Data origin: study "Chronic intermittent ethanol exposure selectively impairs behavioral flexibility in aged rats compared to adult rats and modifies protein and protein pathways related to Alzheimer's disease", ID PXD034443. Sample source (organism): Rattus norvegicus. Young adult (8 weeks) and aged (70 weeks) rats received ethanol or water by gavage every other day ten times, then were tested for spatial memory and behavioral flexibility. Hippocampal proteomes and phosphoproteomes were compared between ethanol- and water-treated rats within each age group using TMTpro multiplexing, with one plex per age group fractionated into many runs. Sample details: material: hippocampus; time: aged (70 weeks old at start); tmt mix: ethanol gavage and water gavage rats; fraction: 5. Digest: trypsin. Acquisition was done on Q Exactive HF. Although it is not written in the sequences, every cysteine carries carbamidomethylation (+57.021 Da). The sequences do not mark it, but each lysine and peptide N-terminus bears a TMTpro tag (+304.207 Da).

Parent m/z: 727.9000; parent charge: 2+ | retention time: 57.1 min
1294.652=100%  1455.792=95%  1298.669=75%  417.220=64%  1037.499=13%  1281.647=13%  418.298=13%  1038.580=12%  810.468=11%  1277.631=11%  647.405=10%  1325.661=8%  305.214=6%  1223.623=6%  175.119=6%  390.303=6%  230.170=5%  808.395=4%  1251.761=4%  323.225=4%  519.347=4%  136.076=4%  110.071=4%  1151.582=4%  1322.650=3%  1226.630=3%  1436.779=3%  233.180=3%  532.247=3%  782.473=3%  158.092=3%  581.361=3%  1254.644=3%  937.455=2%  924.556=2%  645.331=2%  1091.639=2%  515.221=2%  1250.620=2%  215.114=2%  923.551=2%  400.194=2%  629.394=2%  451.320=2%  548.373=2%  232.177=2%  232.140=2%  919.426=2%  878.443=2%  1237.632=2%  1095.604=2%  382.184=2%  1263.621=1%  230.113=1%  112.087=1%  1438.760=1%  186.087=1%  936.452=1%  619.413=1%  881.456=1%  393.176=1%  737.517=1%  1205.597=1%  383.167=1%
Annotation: 417.220 -> y(4), 1037.499 -> y(9), 418.298 -> b(1), 1038.580 -> b(6), 810.468 -> b(4), 647.405 -> b(3), 305.214 -> cleaved tag, 175.119 -> y(1), 390.303 -> a(1), 808.395 -> y(7), 519.347 -> b(2), 136.076 -> immonium Y, 532.247 -> y(5), 782.473 -> a(4), 158.092 -> y(1)-NH3, 645.331 -> y(6), 515.221 -> y(5)-NH3, 215.114 -> y(2)-NH3, 923.551 -> b(5), 400.194 -> y(4)-NH3, 629.394 -> b(3)-H2O, 232.140 -> y(2), 919.426 -> y(8)-NH3, 1095.604 -> b(7), 112.087 -> immonium R-NH3, 936.452 -> y(8), 619.413 -> a(3), 393.176 -> internal-TQY
Best candidate: LTQYIDGQGR
Probability correct: 99%
Also possible: none
Modifications: only the fixed ones; Elemental formula: C57[13C]7H104N16[15N]2O20; Precursor error: +0.3 ppm; Intensity explained: 33%; Observed mass: 1453.785 Da